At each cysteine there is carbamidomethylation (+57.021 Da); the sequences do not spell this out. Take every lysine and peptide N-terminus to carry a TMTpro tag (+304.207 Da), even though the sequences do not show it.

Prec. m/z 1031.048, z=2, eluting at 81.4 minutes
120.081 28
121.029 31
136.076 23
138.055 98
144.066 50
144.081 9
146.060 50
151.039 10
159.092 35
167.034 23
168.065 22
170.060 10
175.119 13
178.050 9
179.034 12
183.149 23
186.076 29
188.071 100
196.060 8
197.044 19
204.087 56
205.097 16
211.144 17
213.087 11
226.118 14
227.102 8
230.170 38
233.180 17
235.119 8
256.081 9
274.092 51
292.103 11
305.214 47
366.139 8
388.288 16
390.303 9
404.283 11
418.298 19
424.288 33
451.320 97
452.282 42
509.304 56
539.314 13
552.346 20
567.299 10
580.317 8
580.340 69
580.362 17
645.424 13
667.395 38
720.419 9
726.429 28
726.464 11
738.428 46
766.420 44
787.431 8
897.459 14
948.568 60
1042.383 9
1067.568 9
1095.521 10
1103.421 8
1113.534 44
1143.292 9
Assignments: y1 451.320 | y2 580.362 | y3 667.395 | y4 738.428 | y6 948.568 | b1 452.282 | b2 509.304 | b3 580.340 | b4 766.420 | b5 897.459 | b7 1113.534 | y4-H2O 720.419 | b7-H2O 1095.521 | a1 424.288 | a3 552.346 | imm. F 120.081 | imm. W 159.092 | whole tag 305.214
Top candidate: FGAWMTDPLASEK (secure)
Modified residues: only the fixed ones | Molecular formula: C82[13C]14H147N17[15N]4O26S | Calculated monoisotopic mass: 2060.0898 Da | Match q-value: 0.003 | Organism: Rattus norvegicus | Order taken from the database: T6-D7, P8-L9

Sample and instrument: The sample derives from Rattus norvegicus. Brain proteomes of two parental rat strains and 29 HXB/BXH recombinant inbred strains were profiled by TMT-based proteomics to map genetic regulation of protein expression. Runs are fractions of pooled TMT-labelled samples, so individual strains are mixed within each run. Sample details: material: whole brain. Digestion enzyme: trypsin. Recorded with HCD fragmentation (instrument: Orbitrap Fusion).